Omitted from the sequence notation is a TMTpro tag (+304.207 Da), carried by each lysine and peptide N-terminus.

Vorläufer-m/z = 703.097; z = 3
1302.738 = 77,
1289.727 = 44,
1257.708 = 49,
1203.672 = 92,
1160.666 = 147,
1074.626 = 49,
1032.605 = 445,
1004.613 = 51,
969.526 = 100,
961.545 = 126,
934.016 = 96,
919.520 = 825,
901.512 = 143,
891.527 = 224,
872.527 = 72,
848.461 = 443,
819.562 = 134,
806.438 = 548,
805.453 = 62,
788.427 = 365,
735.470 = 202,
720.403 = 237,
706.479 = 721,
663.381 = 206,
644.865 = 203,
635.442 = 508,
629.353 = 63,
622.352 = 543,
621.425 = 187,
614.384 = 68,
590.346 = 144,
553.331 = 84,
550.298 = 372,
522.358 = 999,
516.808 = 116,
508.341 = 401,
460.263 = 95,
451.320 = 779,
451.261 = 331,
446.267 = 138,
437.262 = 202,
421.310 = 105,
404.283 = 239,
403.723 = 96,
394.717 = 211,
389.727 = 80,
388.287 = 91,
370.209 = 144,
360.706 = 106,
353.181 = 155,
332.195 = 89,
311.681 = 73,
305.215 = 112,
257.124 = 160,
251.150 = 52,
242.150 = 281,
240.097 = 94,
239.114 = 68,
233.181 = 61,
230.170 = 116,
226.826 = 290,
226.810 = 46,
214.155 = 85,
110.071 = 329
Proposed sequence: VW[Dioxidation]PSILQQIAIAK
Estimated confidence: 90%
Also possible: n/a
Modified residues: dioxidation on W2
Calculated mass: 2106.2698 Da
Share of listed intensity explained: 54%
Cleavages seen: 11 of 12
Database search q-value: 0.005
Neutral mass: 2106.269 Da
Assigned peaks: 214.16 [LQ-CO internal] | 242.15 [LQ internal] | 257.12 [QQ internal] | 305.22 [tag ion] | 370.21 [LQQ internal] | 404.28 [b1] | 451.32 [y1] | 522.36 [y2] | 622.35 [b2] | 635.44 [y3] | 706.48 [y4] | 788.43 [b4-H2O] | 806.44 [b4] | 819.56 [y5] | 891.53 [a5] | 901.51 [b5-H2O] | 919.52 [b5] | 1004.61 [a6] | 1032.61 [b6] | 1160.67 [b7]

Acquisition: Proteins were digested with trypsin. Analysis was carried out on Orbitrap Fusion Lumos.